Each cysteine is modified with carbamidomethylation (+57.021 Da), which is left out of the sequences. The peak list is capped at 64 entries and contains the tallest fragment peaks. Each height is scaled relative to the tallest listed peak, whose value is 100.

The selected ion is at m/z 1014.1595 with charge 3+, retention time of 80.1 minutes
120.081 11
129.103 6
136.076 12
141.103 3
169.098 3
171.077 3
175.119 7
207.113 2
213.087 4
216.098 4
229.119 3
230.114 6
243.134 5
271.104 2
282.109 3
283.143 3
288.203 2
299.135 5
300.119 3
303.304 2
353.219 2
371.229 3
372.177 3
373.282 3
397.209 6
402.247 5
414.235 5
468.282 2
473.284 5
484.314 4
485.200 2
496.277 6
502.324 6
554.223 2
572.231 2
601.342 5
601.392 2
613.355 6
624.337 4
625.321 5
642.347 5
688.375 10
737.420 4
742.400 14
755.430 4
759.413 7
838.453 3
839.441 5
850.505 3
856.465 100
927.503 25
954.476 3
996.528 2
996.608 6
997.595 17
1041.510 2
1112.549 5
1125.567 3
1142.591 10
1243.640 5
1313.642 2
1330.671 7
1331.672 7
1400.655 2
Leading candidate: KLELEEPDSANSSFYSTQSAPASQANLR
Estimated probability: 99%
Not ruled out: -
Precursor mass error: +4.8 ppm
Share of listed intensity explained: 73%
Bond coverage: 20 of 27
Protein's organism: Mus musculus
Measured neutral mass: 3039.457 Da
Ion assignments:
| m/z | ion |
|---|---|
| 120.081 | Imm-F |
| 136.076 | Imm-Y |
| 141.103 | internal AP-28 |
| 169.098 | internal AP |
| 175.119 | y1 |
| 213.087 | internal PD |
| 216.098 | internal QS |
| 230.114 | internal TQ |
| 243.134 | internal LE |
| 282.109 | internal PDS-18 |
| 288.203 | y2 |
| 300.119 | internal PDS |
| 353.219 | b3-18 |
| 371.229 | b3 |
| 372.177 | internal ELE |
| 402.247 | y3 |
| 473.284 | y4 |
| 484.314 | b4 |
| 485.200 | internal SSFY |
| 572.231 | internal PDSANS |
| 601.342 | y5 |
| 613.355 | b5 |
| 688.375 | y6 |
| 742.400 | b6 |
| 759.413 | y7 |
| 838.453 | y8-18 |
| 856.465 | y8 |
| 927.503 | y9 |
| 954.476 | b8 |
| 996.528 | y10-18 |
| 1041.510 | b9 |
| 1112.549 | b10 |
| 1125.567 | y11-17 |
| 1142.591 | y11 |
| 1243.640 | y12 |
| 1330.671 | y13 |
| 1331.672 | y13 isotope |
| 1400.655 | b13 |

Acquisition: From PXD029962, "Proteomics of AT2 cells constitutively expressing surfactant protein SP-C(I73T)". Sample source (organism): Mus musculus. Sample conditions: strain: C57BL/6J; material: isolated lung alveolar type 2 cells; genotype: Sftpc I73T knock-in (I73T/CreERT). The proteins were cleaved with trypsin. Instrument used: Q Exactive HF. Fragmentation used: HCD.